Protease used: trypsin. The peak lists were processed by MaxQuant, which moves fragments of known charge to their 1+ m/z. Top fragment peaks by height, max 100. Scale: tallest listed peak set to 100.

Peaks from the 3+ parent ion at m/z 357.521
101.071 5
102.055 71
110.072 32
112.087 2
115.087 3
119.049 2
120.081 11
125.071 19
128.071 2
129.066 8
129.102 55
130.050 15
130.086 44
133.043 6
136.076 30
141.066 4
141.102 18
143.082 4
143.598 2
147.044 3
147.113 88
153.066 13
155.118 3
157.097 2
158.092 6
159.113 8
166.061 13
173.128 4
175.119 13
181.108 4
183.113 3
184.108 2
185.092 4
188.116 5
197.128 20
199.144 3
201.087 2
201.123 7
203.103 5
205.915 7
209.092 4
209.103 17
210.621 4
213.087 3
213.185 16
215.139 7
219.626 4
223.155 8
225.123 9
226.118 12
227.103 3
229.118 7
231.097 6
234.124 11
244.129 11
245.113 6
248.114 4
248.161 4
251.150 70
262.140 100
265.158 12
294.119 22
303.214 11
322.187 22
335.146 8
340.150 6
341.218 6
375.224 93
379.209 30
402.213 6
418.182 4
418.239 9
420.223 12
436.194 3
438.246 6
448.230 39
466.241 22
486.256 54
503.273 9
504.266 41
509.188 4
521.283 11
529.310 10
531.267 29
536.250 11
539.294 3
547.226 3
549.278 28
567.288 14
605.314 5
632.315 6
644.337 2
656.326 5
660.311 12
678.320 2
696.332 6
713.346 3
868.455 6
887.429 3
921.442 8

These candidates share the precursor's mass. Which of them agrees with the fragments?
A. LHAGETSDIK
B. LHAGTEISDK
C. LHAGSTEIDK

Final answer: C, LHAGSTEIDK. The matched b and y ions number 7 for A, 5 for B and 12 for C.

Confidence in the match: almost certain, 99%
Labelled peaks: 101.071: int(AG-CO), 102.055: imm. E, 110.072: imm. H, 129.066: int(AG), 129.102: y1-H2O, 130.086: y1-NH3, 147.113: y1, 181.108: int(HA-CO), 188.116: y3^2+, 201.123: int(ID-CO), 203.103: int(TE-CO), 209.103: int(HA), 213.087: int(TE-H2O), 223.155: a2, 229.118: int(ID), 231.097: int(TE), 244.129: y2-H2O, 245.113: y2-NH3, 251.150: b2, 262.140: y2, 322.187: b3, 375.224: y3, 379.209: b4, 438.246: a5, 448.230: b5-H2O, 466.241: b5, 486.256: y4-H2O, 504.266: y4, 539.294: a6, 549.278: b6-H2O, 567.288: b6, 605.314: y5, 678.320: b7-H2O, 696.332: b7